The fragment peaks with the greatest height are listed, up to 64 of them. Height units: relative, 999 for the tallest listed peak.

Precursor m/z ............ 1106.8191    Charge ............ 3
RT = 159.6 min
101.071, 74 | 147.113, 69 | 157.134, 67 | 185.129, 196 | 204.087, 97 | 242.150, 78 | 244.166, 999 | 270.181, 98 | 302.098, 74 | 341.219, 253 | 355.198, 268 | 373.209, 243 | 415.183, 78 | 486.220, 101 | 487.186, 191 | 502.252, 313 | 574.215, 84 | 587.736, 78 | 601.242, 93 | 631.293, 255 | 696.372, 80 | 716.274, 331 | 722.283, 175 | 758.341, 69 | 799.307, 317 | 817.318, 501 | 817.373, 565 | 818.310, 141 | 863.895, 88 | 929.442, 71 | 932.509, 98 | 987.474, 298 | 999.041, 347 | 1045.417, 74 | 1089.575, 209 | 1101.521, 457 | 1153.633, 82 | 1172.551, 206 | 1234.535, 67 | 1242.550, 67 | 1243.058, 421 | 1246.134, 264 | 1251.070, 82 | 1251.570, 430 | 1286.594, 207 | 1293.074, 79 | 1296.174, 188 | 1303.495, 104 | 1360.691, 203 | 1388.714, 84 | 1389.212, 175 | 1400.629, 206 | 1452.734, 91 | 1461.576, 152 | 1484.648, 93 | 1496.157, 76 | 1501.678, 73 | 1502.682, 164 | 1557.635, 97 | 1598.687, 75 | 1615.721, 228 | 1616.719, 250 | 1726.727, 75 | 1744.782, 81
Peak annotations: 147.113 = y1+ +K | 244.166 = y2+ +P | 373.209 = y3+ +E | 502.252 = y4+ +E | 631.293 = y5+ +E | 817.373 = y6+ +W | 987.474 = y8+ +GI | 1101.521 = y9+ +N | 1172.551 = y10+ +A | 1286.594 = y11+ +N | 1400.629 = y12+ +N | 1501.678 = y13+ +T | 1615.721 = y14+ +N | 1251.070 = y22++ | 185.129 = b2+ +LA | 415.183 = b4+ +DD | 486.220 = b5+ +A | 601.242 = b6+ +D | 716.274 = b7+ +D | 817.318 = b8+ +T | 1045.417 = b10+ +PM | 1303.495 = b12+ +EE | 1461.576 = b14+ +SA | 355.198 = y3-H2O+ | 1484.648 = y13-NH3+ | 1598.687 = y14-NH3+ | 863.895 = y15-NH3++ | 1242.550 = y22-NH3++ | 1293.074 = y23-NH3++ | 799.307 = b8-H2O+ | 157.134 = a2+ | 242.150 = int LQ | 302.098 = int ADD | 487.186 = int PMEE | 574.215 = int WEEE | 101.071 = imm. Q | 1243.058 = y22-NH3++ 13C | 1251.570 = y22++ 13C | 1502.682 = y13+ 13C | 1616.719 = y14+ 13C
What it could be: {"LADDADDTPMEESALQNTNNANGIWEEEPK with an M+1 precursor": 0.50, "LADDADDTPMEESALQN[+0.9840]TNNANGIWEEEPK": 0.25, "LADDADDTPMEESALQNTN[+0.9840]NANGIWEEEPK": 0.05, "other": 0.20}

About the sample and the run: Sampled organism(s): Homo sapiens. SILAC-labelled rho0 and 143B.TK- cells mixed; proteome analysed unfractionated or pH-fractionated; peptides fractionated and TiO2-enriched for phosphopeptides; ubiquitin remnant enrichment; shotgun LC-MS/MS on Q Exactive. The sample: material: cells; strain: 143B.TK- and its rho0 derivative (mixed); method: SILAC labelling, Q Exactive; silac mix: rho0 cells versus parental 143B.TK- cells. Digestion protease: trypsin. Peptide fragmentation: HCD.